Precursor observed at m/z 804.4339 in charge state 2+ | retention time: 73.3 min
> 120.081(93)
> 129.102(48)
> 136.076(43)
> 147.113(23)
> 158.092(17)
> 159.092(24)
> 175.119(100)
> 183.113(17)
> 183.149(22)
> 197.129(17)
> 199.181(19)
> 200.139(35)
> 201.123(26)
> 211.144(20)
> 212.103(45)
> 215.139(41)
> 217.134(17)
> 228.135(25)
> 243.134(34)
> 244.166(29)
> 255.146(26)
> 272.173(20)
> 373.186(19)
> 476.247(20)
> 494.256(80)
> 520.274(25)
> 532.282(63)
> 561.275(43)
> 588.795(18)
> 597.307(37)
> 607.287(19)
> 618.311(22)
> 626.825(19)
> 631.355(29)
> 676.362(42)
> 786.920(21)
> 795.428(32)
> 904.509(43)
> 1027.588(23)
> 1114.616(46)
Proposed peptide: unknown

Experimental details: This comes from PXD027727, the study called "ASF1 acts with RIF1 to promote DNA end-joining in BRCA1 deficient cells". Taxonomy: Homo sapiens. Sample conditions: strain: HEK293T; material: cells; genotype: overexpression of SFB-tagged ASF1B; treatment: bait: SFB-ASF1B; extract: tandem affinity purification. Digestion: trypsin. Instrument: Q Exactive HF, HCD.